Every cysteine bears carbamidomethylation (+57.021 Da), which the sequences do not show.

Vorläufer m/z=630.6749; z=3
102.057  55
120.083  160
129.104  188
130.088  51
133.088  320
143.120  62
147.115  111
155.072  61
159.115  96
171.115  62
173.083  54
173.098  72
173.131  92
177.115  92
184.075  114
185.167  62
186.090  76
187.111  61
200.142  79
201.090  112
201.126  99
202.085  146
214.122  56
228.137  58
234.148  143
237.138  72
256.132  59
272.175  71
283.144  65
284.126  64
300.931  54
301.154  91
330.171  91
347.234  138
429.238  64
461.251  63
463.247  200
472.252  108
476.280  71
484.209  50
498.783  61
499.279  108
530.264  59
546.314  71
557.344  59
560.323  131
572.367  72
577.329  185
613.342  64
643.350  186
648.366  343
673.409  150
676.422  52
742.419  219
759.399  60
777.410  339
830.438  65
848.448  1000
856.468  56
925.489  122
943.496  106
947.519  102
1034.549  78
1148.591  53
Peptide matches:
* ANKTDLVNSVAEATELSK 99%
Mods: none; Chemical formula: C79H136N22O31; Matched intensity: 71%; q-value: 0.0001; Protein's organism: Brochothrix thermosphacta; Measured neutral mass: 1889.003 Da; Residues whose order the peaks leave open: A1-N2, K3-D5
Fragment matches: y1 +K = 147.12; y2 +S = 234.15; y3 +L = 347.23; y4 +E = 476.28; y5 +T = 577.33; y6 +A = 648.37; y7 +E = 777.41; y8 +A = 848.45; y9 +V = 947.52; y10 +S = 1034.55; y11 +N = 1148.59; b2 +AN = 186.09; b5 +KTD = 530.26; b6 +L = 643.35; b7 +V = 742.42; b8 +N = 856.47; b9 +S = 943.50; b9 2+ = 472.25; y1-H2O = 129.10; y1-NH3 = 130.09; y7-H2O = 759.40; y8-H2O = 830.44; b9-H2O = 925.49; b9-H2O 2+ = 463.25; internal VA-CO = 143.12; internal SV-CO = 159.12; internal VA = 171.12; internal LS-CO = 173.13; internal NS-H2O = 184.08; internal SV = 187.11; internal AE = 201.09; internal LS = 201.13; internal NS = 202.09; internal VN = 214.12; internal VNS-H2O = 283.14; internal VNS = 301.15; internal TDL = 330.17; internal TDLV = 429.24; immonium E = 102.06

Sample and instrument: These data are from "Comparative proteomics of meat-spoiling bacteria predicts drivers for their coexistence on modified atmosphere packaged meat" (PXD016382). The sample: material: bacterial cells; medium: meat simulation medium; time: exponential growth phase. Peptides were produced with trypsin as the protease. MS2 spectra: HCD, acquired on Q Exactive HF-X.